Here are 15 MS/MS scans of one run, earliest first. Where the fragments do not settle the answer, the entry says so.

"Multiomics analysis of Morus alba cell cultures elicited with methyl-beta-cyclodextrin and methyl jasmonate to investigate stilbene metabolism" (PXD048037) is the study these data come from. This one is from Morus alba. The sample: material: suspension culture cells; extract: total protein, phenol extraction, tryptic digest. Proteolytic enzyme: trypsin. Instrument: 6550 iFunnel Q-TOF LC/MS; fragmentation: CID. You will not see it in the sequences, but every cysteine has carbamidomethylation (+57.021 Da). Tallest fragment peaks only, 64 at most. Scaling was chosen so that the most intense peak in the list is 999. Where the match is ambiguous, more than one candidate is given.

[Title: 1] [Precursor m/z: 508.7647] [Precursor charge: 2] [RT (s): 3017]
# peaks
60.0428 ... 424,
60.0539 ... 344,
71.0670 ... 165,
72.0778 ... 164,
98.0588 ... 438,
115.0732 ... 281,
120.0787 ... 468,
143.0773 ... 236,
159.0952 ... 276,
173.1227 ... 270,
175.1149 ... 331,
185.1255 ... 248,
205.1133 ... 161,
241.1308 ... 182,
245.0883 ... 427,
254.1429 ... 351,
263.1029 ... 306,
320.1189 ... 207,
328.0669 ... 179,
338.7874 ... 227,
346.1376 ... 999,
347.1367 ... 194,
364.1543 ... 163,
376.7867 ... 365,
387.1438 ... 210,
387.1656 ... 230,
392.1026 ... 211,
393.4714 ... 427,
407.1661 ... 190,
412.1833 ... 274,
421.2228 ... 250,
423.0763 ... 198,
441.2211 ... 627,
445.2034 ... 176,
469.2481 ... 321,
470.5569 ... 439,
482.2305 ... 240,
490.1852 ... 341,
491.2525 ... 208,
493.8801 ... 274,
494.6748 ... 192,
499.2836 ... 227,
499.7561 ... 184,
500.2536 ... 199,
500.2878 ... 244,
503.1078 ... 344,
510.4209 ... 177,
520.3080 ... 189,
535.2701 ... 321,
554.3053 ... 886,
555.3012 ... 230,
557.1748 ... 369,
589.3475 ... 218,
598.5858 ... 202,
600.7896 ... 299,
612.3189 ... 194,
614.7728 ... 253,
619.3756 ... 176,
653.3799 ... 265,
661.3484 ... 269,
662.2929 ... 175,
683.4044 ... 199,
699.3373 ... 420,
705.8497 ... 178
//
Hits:
#1 [+27.9949]-FSTVIHER, 55%
#2 FS[+27.9949]TVIHER, 35%
#3 something unlisted, 10%
The fragments leave the site open.
Fragment matches (top candidate):
441.2211: y3
554.3053: y4
653.3799: y5
421.2228: y7++
263.1029: b2
364.1543: b3
245.0883: b2-H2O
346.1376: b3-H2O
445.2034: b4-H2O
499.7561: precursor-H2O++
500.2536: precursor-NH3++
120.0787: F immonium

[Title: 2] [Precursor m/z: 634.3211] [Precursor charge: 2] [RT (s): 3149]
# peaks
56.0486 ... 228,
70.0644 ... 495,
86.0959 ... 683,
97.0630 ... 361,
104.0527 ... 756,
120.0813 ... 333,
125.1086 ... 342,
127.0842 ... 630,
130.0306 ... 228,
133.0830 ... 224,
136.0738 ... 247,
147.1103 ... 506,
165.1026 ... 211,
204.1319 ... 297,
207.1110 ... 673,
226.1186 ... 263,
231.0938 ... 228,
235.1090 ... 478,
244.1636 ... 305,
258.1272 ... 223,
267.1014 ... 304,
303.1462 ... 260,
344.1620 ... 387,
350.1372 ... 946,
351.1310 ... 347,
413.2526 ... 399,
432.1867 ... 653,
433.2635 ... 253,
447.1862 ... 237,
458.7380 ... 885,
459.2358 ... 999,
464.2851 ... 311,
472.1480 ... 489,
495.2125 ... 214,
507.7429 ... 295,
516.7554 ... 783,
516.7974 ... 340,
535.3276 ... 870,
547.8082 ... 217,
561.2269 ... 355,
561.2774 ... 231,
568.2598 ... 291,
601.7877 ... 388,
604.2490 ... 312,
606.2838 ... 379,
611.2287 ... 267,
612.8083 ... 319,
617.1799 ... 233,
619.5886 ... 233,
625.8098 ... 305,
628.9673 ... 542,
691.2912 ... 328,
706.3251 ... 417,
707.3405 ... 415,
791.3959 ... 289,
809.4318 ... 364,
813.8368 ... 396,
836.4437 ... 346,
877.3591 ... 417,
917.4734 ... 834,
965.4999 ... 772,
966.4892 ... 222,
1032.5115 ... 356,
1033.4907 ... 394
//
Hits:
#1 MK[+43.0058]ETAEAFLGK, 80%
#2 [+43.0058]-MKETAEAFLGK, 10%
The fragments leave the site open.
Fragment matches (top candidate):
147.1103: y1
204.1319: y2
464.2851: y4
535.3276: y5
836.4437: y8
965.4999: y9
303.1462: b2
432.1867: b3
561.2774: b10++
625.8098: precursor-NH3++
86.0959: L/I immonium
104.0527: M immonium
120.0813: F immonium

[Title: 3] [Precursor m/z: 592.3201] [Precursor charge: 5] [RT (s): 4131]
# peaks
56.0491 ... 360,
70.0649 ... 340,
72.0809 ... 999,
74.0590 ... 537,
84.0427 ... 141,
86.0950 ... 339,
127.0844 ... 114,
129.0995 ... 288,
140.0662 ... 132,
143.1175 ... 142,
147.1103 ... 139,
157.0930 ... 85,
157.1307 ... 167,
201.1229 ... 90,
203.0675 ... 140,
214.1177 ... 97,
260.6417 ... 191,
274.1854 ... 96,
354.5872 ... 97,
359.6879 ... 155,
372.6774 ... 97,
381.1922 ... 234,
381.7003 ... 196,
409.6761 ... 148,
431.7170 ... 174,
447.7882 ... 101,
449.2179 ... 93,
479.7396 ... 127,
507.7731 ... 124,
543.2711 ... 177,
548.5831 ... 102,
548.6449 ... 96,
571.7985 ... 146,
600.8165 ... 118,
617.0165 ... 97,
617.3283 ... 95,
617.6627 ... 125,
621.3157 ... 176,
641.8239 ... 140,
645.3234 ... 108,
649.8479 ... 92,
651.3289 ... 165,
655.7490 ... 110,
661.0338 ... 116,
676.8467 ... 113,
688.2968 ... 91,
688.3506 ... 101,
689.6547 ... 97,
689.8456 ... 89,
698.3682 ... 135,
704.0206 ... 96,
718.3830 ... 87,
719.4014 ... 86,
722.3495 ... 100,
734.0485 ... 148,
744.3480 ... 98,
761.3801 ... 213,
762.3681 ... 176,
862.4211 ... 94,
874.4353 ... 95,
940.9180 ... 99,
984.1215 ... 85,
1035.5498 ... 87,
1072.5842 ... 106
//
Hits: unidentified

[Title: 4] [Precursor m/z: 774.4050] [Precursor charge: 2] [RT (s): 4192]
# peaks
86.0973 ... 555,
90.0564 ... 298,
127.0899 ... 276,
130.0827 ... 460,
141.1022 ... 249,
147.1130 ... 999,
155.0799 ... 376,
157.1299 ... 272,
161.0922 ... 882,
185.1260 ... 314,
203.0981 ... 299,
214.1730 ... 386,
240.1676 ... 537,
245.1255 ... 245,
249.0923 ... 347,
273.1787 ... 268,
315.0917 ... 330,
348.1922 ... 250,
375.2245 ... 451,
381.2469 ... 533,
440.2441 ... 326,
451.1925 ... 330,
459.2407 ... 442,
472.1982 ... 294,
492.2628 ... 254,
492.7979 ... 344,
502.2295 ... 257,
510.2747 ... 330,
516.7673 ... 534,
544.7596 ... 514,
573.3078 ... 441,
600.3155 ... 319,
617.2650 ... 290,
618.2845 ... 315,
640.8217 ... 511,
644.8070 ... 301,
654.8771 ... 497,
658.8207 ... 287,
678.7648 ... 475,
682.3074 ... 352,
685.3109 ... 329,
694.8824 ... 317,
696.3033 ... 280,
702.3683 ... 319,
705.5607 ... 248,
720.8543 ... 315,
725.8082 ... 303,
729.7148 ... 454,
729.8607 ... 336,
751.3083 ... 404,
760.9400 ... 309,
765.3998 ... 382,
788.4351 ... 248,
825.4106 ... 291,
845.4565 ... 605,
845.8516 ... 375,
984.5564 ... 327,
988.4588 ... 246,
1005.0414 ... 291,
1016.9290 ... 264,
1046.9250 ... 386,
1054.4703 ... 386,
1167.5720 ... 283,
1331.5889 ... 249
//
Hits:
#1 GPILLEDYHLVEK + a sodium ion in place of a proton (+21.982 Da) (site open), 90%
Fragment matches:
147.1130: y1
375.2245: y3
788.4351: y6
1054.4703: y8
1167.5720: y9
640.8217: y10++
155.0799: b2
381.2469: b4
240.1676: a3
765.3998: precursor-H2O++
86.0973: L/I immonium

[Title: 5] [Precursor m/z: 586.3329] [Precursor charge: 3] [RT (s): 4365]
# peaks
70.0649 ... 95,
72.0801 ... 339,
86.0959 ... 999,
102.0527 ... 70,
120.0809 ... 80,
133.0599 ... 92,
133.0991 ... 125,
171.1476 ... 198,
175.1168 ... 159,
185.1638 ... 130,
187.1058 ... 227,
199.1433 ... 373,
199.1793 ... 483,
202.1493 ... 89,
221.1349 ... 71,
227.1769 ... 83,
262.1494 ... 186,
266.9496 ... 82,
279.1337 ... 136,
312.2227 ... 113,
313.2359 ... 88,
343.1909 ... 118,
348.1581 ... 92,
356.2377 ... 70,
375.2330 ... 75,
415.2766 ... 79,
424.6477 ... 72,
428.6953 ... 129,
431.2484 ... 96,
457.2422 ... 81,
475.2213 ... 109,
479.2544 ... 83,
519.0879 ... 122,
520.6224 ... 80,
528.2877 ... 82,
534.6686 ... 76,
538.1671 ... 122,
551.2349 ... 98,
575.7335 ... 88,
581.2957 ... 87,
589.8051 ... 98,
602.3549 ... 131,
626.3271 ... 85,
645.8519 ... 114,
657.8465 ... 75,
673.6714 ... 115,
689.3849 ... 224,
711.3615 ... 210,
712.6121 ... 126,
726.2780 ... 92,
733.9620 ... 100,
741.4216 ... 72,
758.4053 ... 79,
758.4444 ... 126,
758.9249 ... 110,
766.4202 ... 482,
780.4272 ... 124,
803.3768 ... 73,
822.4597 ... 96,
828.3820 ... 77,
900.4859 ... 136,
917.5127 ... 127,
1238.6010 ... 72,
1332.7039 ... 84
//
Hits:
#1 VVLIGDSGVGK[+43.0058]SNLLSR, 90%
Mods: carbamylation on K11; Cleavages seen: 10 of 16
Fragment matches:
175.1168: y1
262.1494: y2
375.2330: y3
602.3549: y5
689.3849: y6
917.5127: y8
1332.7039: y13
199.1433: b2
312.2227: b3
741.4216: b8
900.4859: y8-NH3
657.8465: y13-H2O++
822.4597: b9-H2O
626.3271: b13-H2O++
171.1476: a2
72.0801: V immonium
86.0959: L/I immonium

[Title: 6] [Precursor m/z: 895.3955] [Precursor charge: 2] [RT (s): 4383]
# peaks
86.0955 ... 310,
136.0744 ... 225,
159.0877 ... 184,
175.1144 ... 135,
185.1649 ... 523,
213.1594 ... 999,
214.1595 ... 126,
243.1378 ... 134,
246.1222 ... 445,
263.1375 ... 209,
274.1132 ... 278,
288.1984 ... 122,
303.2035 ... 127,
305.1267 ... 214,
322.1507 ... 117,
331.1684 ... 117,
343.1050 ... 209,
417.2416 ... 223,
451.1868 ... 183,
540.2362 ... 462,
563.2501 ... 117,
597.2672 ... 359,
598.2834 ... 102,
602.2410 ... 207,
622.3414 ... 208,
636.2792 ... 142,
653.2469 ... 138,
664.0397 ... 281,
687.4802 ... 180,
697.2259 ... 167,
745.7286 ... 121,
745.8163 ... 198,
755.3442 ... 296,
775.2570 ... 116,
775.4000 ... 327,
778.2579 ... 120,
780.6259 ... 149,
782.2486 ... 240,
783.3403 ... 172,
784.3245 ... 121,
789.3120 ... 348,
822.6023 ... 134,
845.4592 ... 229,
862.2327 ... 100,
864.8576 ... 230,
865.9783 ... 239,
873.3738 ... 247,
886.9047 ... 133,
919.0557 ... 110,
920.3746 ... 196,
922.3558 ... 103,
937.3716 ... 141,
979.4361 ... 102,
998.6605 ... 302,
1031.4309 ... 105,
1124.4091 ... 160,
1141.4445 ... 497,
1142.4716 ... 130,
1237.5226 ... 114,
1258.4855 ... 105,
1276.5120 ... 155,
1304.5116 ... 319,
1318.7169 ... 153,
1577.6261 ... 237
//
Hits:
#1 LVSWYDNEWGYSN[+0.9840]R, 95%
Mods: deamidation on N13; Cleavages seen: 7 of 13
Fragment matches:
540.2362: y4
597.2672: y5
783.3403: y6
1141.4445: y9
1304.5116: y10
745.8163: y11++
1577.6261: y12
789.3120: y12++
213.1594: b2
1124.4091: y9-NH3
185.1649: a2
86.0955: L/I immonium
136.0744: Y immonium

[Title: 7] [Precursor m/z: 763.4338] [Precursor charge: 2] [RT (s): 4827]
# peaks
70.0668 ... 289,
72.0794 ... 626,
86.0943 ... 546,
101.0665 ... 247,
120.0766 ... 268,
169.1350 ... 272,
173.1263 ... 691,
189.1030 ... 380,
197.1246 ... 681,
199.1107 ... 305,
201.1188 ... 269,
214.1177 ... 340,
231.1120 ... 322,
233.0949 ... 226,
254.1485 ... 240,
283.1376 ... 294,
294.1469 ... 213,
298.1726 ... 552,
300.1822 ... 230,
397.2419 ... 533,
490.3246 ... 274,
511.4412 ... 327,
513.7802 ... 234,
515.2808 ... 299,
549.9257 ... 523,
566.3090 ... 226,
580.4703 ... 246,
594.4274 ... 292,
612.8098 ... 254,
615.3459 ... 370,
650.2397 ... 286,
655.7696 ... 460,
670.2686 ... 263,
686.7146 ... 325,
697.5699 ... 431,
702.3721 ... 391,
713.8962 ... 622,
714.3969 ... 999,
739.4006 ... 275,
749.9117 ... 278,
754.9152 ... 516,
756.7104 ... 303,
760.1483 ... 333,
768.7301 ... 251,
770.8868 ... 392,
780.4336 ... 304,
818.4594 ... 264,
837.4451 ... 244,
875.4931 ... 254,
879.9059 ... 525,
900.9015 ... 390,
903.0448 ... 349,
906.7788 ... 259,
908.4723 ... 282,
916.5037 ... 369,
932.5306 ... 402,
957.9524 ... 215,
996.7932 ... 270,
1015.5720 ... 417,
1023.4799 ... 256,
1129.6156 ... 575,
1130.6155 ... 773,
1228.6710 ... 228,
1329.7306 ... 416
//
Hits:
#1 VPTVNVS[+27.9949]VVDLTVR, 25%
#2 VPTVNVSVVDLT[+27.9949]VR, 10%
#3 something unlisted, 65%
The fragments leave the site open.
Fragment matches (top candidate):
916.5037: y8
1015.5720: y9
1129.6156: y10
1228.6710: y11
1329.7306: y12
713.8962: y13++
197.1246: b2
298.1726: b3
397.2419: b4
169.1350: a2
754.9152: precursor-NH3++
70.0668: P immonium
72.0794: V immonium
86.0943: L/I immonium
714.3969: y13++ M+1
1130.6155: y10 M+1

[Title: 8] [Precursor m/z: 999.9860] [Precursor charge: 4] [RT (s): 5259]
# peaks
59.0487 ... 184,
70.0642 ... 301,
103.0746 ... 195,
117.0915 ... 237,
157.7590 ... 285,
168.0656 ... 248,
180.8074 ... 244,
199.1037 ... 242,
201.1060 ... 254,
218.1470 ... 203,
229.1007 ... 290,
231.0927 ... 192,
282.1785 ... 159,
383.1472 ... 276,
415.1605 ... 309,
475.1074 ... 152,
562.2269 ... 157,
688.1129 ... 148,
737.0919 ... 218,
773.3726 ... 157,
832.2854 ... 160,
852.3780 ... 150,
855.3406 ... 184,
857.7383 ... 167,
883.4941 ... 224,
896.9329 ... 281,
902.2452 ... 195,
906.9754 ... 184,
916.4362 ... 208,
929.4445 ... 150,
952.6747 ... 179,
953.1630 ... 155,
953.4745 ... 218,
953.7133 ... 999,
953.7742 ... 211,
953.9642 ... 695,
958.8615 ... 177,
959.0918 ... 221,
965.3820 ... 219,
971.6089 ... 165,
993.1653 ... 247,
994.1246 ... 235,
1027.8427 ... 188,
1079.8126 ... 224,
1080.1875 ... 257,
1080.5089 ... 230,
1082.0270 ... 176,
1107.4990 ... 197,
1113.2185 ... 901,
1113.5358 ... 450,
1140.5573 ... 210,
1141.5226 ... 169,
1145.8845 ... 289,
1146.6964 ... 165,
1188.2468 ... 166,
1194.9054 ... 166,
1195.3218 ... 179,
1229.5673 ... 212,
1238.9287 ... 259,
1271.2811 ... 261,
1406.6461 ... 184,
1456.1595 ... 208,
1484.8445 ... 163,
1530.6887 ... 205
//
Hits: no confident match

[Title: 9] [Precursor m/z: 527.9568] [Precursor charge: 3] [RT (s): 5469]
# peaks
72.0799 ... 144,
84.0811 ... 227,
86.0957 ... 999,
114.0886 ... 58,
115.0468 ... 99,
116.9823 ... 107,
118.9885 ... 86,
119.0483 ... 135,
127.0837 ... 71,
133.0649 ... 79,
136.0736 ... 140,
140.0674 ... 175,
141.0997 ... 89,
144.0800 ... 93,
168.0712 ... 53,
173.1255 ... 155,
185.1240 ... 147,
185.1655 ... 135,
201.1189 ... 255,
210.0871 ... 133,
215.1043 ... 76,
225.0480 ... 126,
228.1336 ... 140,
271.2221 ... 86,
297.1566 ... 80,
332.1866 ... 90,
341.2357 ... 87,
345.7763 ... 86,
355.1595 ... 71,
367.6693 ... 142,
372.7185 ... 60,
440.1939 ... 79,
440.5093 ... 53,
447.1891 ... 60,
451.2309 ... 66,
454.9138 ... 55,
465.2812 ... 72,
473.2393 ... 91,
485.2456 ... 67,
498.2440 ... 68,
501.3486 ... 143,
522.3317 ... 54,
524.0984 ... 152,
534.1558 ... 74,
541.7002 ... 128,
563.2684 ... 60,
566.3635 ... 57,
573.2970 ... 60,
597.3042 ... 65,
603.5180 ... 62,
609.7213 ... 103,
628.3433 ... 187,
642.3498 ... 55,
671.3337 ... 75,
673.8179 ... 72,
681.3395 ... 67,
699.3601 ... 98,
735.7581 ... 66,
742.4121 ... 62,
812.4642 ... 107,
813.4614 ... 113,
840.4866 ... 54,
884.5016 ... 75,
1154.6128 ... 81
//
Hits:
#1 GGLSIGDVAAIYKFK[+43.0058], 25%
#2 GGLSIGDVAAIYK[+43.0058]FK, 15%
#3 something unlisted, 60%
The fragments leave the site open.
Fragment matches (top candidate):
465.2812: y3
628.3433: y4
812.4642: y6
1154.6128: y10
228.1336: b3
699.3601: b8
297.1566: b4-H2O
72.0799: V immonium
84.0811: K-NH3 immonium
86.0957: L/I immonium
136.0736: Y immonium

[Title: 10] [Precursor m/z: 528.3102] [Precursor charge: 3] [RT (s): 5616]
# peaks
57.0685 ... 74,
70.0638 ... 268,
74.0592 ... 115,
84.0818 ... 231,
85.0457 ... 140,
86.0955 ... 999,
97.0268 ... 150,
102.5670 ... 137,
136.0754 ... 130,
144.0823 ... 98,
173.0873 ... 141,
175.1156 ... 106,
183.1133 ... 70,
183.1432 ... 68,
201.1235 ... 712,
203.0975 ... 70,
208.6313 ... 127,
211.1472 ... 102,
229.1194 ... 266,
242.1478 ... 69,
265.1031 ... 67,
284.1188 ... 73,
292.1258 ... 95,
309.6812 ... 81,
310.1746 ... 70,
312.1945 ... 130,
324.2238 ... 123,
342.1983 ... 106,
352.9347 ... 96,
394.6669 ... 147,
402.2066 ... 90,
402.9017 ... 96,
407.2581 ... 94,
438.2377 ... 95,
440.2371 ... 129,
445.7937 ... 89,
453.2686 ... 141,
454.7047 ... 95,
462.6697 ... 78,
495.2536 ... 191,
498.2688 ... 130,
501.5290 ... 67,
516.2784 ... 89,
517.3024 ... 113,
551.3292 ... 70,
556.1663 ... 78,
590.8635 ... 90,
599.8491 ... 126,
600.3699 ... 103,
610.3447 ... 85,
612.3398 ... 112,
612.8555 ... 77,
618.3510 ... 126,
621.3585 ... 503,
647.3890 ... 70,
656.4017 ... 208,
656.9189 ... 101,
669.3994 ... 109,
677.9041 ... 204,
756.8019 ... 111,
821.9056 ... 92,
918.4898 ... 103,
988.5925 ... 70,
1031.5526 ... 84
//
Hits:
#1 DIIPLLEK[+43.0058]TTQLR, 80%
#2 something unlisted, 20%
Fragment matches:
175.1156: y1
208.6313: y3++
517.3024: y4
618.3510: y5
309.6812: y5++
918.4898: y7
621.3585: y10++
677.9041: y11++
229.1194: b2
342.1983: b3
612.8555: y10-NH3++
669.3994: y11-NH3++
201.1235: a2
242.1478: internal-QL
324.2238: internal-IIP
453.2686: internal-PLLE
70.0638: P immonium
74.0592: T immonium
86.0955: L/I immonium

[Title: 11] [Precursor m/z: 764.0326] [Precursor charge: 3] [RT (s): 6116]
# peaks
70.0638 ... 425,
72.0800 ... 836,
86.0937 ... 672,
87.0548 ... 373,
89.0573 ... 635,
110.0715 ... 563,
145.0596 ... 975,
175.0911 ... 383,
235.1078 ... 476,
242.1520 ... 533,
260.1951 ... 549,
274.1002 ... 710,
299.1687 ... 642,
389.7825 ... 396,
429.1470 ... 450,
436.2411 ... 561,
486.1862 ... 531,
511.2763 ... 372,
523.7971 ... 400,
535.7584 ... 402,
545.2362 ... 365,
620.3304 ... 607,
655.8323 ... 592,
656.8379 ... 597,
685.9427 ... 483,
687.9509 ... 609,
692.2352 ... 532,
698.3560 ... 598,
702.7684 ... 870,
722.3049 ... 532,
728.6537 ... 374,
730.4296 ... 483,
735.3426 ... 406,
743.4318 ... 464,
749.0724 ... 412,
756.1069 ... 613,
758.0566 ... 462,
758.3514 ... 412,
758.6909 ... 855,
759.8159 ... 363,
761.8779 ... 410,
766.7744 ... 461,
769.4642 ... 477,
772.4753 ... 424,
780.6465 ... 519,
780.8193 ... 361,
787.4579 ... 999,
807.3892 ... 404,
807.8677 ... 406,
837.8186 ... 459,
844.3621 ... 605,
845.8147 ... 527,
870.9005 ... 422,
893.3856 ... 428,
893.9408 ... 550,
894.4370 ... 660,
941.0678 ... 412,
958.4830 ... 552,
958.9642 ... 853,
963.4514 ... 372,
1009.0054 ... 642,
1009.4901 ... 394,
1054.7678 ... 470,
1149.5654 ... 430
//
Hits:
#1 SGETEDTFIADLSVGLATGQIK + a potassium ion in place of a proton (+37.956 Da) (site open), 25%
#2 something unlisted, 75%
Fragment matches:
260.1951: y2
730.4296: y7
787.4579: y8
620.3304: y12++
655.8323: y13++
893.9408: y17++
958.4830: y18++
1009.0054: y19++
145.0596: b2
274.1002: b3
769.4642: y8-H2O
486.1862: b5-H2O
758.3514: precursor-NH3+++
299.1687: internal-GQI
72.0800: V immonium
86.0937: L/I immonium
758.6909: precursor-NH3+++ M+1
894.4370: y17++ M+1

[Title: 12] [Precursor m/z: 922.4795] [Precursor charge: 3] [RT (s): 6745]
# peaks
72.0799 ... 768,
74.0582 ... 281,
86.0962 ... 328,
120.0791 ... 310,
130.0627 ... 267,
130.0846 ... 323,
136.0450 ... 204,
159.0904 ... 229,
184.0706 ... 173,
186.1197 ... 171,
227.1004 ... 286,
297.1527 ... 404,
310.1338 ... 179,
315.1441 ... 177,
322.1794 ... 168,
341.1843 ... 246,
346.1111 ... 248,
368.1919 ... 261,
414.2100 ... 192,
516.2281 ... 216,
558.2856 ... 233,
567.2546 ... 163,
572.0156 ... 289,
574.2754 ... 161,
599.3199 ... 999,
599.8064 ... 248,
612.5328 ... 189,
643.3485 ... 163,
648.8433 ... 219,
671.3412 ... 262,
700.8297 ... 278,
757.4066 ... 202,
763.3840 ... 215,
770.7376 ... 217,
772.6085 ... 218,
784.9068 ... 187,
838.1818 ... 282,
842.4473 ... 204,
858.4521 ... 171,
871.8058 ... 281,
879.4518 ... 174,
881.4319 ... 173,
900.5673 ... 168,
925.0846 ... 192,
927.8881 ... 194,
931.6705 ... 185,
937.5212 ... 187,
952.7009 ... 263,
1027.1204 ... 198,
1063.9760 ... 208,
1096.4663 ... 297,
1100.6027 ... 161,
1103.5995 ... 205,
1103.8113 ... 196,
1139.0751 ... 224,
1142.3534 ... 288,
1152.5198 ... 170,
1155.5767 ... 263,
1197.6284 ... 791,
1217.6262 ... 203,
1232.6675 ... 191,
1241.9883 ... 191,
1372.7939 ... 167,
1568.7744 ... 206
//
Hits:
#1 GAASVEGVEAK[+43.0058]LWQVPETLPDEVLGK, 30%
#2 something unlisted, 70%
Fragment matches:
757.4066: y7
1100.6027: y10
1197.6284: y11
599.3199: y11++
648.8433: y12++
671.3412: b8
784.9068: b15++
130.0846: y1-NH3
368.1919: b5-H2O
414.2100: internal-WQV
72.0799: V immonium
86.0962: L/I immonium
159.0904: W immonium

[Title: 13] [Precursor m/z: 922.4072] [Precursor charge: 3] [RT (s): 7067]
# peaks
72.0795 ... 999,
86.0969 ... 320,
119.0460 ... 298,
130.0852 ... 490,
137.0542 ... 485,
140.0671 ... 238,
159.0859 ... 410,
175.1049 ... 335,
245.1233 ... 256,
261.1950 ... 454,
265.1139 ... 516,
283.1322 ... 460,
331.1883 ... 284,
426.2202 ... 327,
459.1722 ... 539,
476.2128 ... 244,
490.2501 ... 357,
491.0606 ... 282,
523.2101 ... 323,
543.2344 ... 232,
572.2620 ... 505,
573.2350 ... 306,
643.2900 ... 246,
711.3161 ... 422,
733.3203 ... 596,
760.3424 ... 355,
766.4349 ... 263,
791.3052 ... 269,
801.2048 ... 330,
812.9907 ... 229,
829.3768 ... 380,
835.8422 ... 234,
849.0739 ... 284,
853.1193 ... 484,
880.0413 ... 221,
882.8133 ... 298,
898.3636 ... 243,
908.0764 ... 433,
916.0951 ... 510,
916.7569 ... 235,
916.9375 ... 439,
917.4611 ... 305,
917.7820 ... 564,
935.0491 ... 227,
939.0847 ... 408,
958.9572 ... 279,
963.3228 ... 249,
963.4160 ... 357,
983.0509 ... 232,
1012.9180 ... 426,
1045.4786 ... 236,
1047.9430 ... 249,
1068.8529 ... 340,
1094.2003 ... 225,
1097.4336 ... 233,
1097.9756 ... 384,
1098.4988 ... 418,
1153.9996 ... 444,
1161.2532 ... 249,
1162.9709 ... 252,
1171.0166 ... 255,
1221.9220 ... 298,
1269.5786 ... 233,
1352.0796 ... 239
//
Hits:
#1 DDVELVAVNDPFITTDYMTYMFK plus a calcium ion in place of two protons (+37.947 Da), site not determined, 30%
#2 something unlisted, 70%
Fragment matches:
829.3768: y13++
1047.9430: y17++
459.1722: b4
572.2620: b5
130.0852: y1-NH3
72.0795: V immonium
86.0969: L/I immonium

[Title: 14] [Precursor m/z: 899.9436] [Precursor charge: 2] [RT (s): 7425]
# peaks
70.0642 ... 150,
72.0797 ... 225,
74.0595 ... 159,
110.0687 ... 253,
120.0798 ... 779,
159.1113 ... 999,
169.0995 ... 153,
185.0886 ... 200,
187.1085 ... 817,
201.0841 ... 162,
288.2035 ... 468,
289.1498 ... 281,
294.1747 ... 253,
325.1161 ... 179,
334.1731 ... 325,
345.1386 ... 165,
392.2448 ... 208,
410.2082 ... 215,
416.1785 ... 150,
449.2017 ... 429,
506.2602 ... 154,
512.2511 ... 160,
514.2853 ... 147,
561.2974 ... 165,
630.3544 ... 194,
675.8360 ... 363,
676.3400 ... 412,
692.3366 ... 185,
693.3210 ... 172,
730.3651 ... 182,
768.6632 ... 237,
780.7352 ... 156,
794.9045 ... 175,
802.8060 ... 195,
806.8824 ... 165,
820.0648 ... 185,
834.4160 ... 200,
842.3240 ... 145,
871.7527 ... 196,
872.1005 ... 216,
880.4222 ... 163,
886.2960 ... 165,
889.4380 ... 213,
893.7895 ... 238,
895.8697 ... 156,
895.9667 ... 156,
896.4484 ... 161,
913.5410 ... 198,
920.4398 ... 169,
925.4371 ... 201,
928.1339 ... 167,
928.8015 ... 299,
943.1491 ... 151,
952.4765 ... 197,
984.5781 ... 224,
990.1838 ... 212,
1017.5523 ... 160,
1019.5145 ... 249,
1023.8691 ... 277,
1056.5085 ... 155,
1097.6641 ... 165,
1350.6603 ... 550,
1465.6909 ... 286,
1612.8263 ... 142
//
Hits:
#1 SVFDPFSLDVWDPFK, 99%
Mods: none; Cleavages seen: 7 of 14; Specificity: one end was not made by the enzyme
Fragment matches:
506.2602: y4
692.3366: y5
1019.5145: y8
1350.6603: y11
675.8360: y11++
1465.6909: y12
806.8824: y13++
187.1085: b2
334.1731: b3
449.2017: b4
693.3210: b6
159.1113: a2
70.0642: P immonium
72.0797: V immonium
120.0798: F immonium
676.3400: y11++ M+1

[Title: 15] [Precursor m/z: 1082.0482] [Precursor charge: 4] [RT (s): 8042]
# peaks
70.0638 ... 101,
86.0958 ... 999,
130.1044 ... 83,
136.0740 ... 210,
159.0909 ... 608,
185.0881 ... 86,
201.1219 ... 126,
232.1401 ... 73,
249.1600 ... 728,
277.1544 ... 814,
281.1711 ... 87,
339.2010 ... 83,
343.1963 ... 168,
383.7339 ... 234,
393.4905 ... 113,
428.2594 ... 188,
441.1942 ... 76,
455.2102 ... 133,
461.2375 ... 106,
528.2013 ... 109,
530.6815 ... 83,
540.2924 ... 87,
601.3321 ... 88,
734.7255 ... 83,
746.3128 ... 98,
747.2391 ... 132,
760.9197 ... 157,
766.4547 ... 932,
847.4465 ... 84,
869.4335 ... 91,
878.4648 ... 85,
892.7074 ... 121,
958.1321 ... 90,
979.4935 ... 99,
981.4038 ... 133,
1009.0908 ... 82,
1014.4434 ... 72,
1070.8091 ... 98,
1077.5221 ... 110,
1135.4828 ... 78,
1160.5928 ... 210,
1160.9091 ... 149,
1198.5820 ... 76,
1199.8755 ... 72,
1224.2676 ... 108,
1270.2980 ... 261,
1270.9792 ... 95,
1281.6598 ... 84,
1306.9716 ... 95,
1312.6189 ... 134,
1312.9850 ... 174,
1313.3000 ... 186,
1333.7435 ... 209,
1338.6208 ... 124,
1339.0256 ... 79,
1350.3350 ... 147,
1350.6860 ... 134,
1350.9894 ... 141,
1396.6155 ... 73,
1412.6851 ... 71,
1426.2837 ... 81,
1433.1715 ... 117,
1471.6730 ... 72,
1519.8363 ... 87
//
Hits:
#1 LYIQTLDPADEDKFDFDILDTTTIWPEDLIPLQPVGR + a sodium ion in place of a proton (+21.982 Da) (site open), 40%
#2 something unlisted, 60%
Fragment matches:
232.1401: y2
428.2594: y4
766.4547: y7
383.7339: y7++
1333.7435: y12
1519.8363: y13
1198.5820: y31+++
1350.3350: y35+++
277.1544: b2
869.4335: b7
1396.6155: b12
601.3321: b5-H2O
1338.6208: b23-NH3++
249.1600: a2
339.2010: internal-PLQ
343.1963: internal-IQT
455.2102: internal-PEDL
70.0638: P immonium
86.0958: L/I immonium
136.0740: Y immonium
159.0909: W immonium